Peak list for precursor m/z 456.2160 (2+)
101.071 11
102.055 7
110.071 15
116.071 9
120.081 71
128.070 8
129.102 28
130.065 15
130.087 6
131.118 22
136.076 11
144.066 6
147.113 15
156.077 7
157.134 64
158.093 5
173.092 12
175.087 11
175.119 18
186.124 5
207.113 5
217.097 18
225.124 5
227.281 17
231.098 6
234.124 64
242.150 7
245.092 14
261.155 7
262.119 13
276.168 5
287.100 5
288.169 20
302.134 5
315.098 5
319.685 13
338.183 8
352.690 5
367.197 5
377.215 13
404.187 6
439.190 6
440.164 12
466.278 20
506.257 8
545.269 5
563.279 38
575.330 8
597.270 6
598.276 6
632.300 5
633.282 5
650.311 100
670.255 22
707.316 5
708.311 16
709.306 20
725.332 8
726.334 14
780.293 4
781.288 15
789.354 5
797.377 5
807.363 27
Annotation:
175.119 → y1 +R
276.168 → y2 +T
377.215 → y3 +T
506.257 → y4 +E
563.279 → y5 +G
650.311 → y6 +S
797.377 → y7 +F
262.119 → b2 +NF
158.093 → y1-NH3
545.269 → y5-H2O
632.300 → y6-H2O
633.282 → y6-NH3
245.092 → b2-NH3
234.124 → a2
102.055 → E immonium
120.081 → F immonium
ID: NFSGETTR
Estimated probability: 0.99
Mods: none; Precursor error: +3.3 ppm; Share of listed intensity explained: 39%; Bonds covered: 7 of 7; Observed mass: 910.417 Da; Order not shown by the fragments: none

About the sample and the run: Digest: trypsin. Spectra were acquired by HCD fragmentation.